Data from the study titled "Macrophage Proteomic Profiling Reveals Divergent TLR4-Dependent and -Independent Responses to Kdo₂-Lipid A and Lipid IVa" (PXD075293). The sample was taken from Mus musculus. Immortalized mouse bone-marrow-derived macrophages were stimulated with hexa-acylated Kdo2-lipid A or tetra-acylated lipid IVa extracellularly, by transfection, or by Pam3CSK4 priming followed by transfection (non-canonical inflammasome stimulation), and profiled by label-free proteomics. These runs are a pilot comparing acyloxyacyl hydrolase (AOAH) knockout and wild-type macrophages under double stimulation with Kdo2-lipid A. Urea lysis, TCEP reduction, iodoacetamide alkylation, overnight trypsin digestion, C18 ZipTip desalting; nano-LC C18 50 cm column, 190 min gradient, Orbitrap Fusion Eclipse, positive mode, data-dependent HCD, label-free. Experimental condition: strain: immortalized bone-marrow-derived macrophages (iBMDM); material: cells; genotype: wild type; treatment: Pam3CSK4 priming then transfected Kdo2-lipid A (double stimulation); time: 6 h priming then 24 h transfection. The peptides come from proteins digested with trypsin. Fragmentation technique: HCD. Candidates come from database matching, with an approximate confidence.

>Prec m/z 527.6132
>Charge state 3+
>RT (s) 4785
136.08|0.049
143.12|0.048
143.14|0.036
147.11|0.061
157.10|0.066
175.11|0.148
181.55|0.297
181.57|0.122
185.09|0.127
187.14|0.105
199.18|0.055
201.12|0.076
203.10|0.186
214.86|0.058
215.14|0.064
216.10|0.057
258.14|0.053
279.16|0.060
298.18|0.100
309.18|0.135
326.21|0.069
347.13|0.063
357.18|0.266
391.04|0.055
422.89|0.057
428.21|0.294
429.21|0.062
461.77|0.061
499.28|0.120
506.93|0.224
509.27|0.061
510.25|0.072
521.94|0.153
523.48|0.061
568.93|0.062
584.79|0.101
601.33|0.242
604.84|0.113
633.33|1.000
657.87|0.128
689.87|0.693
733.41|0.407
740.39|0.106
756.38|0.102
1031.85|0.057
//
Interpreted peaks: 147.11 y1+ +K; 187.14 y3++ +LL; 584.79 y9++; 633.33 y10++ +P; 689.87 y11++ +L; 740.39 y12++ +T; 203.10 b2+ +TT; 601.33 y10-CH4SO++; 657.87 y11-CH4SO++; 185.09 b2-H2O+; 298.18 b3-H2O+; 175.11 a2+; 521.94 precursor-NH3+++; 215.14 int TL; 258.14 int KE
Candidate sequences:
#1 TTLPM[Oxidation]FDKEELLK: secure
Modifications: oxidation on M5 | Chemical formula: C71H117N15O23S | Calculated monoisotopic mass: 1579.8167 Da | Precursor error: +0.6 ppm | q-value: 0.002 | Protein: Branched-chain-amino-acid aminotransferase, cytosolic (Bcat1, P24288) | Protein positions: 127-139 | Protein's organism: Mus musculus | Residues whose order the peaks leave open: M5-E10